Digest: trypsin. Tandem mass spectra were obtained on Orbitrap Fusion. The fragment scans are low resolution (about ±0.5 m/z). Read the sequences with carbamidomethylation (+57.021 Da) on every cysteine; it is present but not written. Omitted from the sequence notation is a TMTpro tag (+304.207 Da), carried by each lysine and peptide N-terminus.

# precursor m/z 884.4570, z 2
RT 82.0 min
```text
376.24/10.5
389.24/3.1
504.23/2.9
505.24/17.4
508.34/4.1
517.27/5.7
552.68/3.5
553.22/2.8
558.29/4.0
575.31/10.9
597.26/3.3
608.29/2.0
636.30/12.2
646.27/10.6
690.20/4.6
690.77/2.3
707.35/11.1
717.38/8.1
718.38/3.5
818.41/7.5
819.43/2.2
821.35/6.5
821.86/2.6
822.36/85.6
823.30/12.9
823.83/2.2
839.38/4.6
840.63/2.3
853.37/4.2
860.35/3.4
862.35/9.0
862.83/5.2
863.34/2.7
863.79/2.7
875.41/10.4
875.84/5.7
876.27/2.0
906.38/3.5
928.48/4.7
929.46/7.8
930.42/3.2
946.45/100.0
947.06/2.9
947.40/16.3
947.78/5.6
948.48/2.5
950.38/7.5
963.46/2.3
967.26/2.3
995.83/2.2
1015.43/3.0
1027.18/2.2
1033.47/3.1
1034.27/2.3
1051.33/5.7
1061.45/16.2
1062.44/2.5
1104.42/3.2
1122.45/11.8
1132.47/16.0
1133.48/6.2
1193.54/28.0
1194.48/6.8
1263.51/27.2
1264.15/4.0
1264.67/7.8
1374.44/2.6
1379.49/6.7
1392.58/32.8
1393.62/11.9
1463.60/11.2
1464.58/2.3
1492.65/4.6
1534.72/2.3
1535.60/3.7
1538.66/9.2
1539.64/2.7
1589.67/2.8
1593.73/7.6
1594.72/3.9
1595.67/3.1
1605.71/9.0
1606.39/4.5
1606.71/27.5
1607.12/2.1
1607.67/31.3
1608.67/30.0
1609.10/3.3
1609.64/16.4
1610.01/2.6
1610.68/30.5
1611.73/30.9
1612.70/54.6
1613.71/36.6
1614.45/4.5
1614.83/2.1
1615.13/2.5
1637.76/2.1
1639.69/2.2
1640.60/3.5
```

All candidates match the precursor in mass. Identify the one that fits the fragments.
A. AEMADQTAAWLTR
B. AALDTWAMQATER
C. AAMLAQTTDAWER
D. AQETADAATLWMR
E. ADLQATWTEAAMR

It is A, AEMADQTAAWLTR. The counts of b and y ions that match are 22 for A, 5 for B, 5 for C, 10 for D and 3 for E.

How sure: 99%
Peak assignments:
  389.24 y3
  575.31 y4
  646.27 y5
  717.38 y6
  818.41 y7
  946.45 y8
  1061.45 y9
  1132.47 y10
  1263.51 y11
  1392.58 y12
  376.24 b1
  505.24 b2
  636.30 b3
  707.35 b4
  822.36 b5
  950.38 b6
  1122.45 b8
  1193.54 b9
  1492.65 b11
  1593.73 b12
  558.29 y4-NH3
  928.48 y8-H2O
  929.46 y8-NH3
  1033.47 b7-H2O
  1104.42 b8-H2O
  608.29 a3
  875.41 precursor-H2O²⁺
  718.38 y6+i
  819.43 y7+i
  823.30 b5+i
  930.42 y8-NH3+i
  1034.27 b7-H2O+i
  1062.44 y9+i
  1133.48 y10+i
  1194.48 b9+i
  1393.62 y12+i
  1594.72 b12+i